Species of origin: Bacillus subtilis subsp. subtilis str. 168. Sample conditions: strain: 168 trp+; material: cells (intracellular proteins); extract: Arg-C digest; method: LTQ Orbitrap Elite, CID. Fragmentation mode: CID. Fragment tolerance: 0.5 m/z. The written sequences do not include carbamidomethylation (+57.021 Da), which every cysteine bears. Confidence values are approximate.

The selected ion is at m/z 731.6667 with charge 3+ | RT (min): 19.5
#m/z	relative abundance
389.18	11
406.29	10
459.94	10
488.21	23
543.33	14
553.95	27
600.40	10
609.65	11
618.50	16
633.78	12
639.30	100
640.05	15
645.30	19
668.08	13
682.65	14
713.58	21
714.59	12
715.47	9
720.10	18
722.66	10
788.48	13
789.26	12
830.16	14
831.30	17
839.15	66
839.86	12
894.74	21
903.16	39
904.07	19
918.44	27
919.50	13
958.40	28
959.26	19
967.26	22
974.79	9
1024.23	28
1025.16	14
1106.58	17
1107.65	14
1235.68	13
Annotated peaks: 389.18 b3 | 406.29 y3 | 459.94 y7^2 | 543.33 y4 | 553.95 y9^2 | 600.40 b5-H2O | 618.50 y10^2 or b5 | 639.30 y16-H2O^3 | 645.30 y16^3 | 668.08 y11^2 | 788.48 y13^2 | 831.30 y6 | 839.15 y14^2 | 894.74 b15^2 | 903.16 y15^2 | 918.44 y7 | 919.50 y7 M+1 | 967.26 y16^2 | 974.79 b16^2 | 1024.23 b17^2 | 1106.58 y9 | 1107.65 y9 M+1 | 1235.68 y10
Possible peptides:
- MEQKTLQVEGMSCQHCVK (0.99)
Elemental formula: C88H149N27O30S4
Calculated monoisotopic mass: 2191.9847 Da
Mass error: -2.9 ppm
Explained intensity: 67%
Backbone bonds with an ion: 13 of 17
Organism: Bacillus subtilis
Neutral mass: 2191.978 Da